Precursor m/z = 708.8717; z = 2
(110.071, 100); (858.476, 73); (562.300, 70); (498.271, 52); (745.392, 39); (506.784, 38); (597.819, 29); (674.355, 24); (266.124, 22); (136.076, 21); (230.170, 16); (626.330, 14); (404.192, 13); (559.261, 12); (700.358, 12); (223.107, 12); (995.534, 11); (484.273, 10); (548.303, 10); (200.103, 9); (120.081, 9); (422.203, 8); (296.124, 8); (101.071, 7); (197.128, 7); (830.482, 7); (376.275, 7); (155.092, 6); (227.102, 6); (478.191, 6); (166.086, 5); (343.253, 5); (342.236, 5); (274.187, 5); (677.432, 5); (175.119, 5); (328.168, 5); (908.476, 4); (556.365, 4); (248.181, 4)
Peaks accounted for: 110.071 is imm. H, 858.476 is b6, 562.300 is b8++, 498.271 is b7++, 745.392 is b5, 597.819 is b9++, 674.355 is b4, 266.124 is internal-HQ, 230.170 is whole tag, 626.330 is b10++, 404.192 is y4-H2O, 559.261 is y5, 700.358 is p-NH3++, 223.107 is y2, 995.534 is b7, 200.103 is internal-QA, 120.081 is imm. F, 422.203 is y4, 101.071 is imm. Q, 830.482 is a6, 166.086 is y1
Top candidate: [TMT6plex]-TVEDALHQAGF - high, 99%
Formula: C60[13C]4H98N15[15N]O20
Backbone bonds with an ion: 7 of 10
From protein: Phosphoenolpyruvate synthase (DQK91_06945, A0A6P1ZK04)
Taxon: Oceanidesulfovibrio marinus
Observed mass: 1415.729 Da
Specificity: one end was not made by the enzyme
Order taken from the database: T1-D4

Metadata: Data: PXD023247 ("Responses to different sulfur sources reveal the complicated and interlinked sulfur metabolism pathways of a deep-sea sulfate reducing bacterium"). The analysed material came from Oceanidesulfovibrio marinus. Sample conditions: run type: fraction series; strain: CS1; material: cells. Protease: trypsin. Precursors were fragmented using HCD; instrument: Q Exactive Plus.